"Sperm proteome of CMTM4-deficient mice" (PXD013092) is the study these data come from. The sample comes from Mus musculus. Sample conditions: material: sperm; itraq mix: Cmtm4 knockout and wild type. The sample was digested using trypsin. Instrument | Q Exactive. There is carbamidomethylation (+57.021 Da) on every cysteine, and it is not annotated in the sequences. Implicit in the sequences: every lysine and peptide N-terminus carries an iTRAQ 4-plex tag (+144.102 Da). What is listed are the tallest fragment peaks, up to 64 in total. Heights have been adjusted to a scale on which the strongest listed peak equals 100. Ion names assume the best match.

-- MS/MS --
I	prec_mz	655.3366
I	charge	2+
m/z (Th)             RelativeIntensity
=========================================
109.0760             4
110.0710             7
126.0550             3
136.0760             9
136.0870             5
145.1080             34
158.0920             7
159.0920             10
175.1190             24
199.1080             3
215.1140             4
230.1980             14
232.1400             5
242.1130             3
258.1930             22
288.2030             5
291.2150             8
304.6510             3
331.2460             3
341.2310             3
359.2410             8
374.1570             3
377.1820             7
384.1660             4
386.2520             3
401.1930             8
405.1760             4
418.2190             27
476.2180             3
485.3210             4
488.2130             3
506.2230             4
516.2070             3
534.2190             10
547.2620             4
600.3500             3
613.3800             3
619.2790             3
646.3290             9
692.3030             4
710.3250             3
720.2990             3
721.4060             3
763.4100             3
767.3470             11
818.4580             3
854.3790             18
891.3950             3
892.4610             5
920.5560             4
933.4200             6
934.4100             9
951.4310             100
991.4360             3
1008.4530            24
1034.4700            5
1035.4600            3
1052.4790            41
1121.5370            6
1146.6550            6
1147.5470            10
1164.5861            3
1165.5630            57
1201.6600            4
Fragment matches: imm. Y at 136.0760, intact tag at 145.1080, y1-NH3 at 158.0920, imm. W at 159.0920, y1 at 175.1190, internal-TP at 199.1080, y2-NH3 at 215.1140, a1 at 230.1980, y2 at 232.1400, internal-PSG at 242.1130, b1 at 258.1930, a2 at 331.2460, b2-H2O at 341.2310, b2 at 359.2410, y3-NH3 at 401.1930, internal-PSGY at 405.1760, y3 at 418.2190, y8++ at 476.2180, internal-PSGYE at 534.2190, y4 at 547.2620, b5 at 600.3500, p-H2O++ at 646.3290, y5 at 710.3250, internal-PSGYEW at 720.2990, b6 at 763.4100, y6 at 767.3470, y7 at 854.3790, b7 at 892.4610, y8-H2O at 933.4200, y8-NH3 at 934.4100, y8 at 951.4310, y9-H2O at 1034.4700, y9-NH3 at 1035.4600, y9 at 1052.4790
Proposed peptides:
* LTPSGYEWGR | 99%
Mods: only the fixed ones
Molecular formula: C57[13C]3H88N15[15N]O17
Calculated mass: 1308.6584 Da
Error: +0.2 ppm
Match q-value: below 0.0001
Protein match: Pre-mRNA-processing-splicing factor 8 (Prpf8, Q99PV0)
Organism: Mus musculus
Observed mass: 1308.659 Da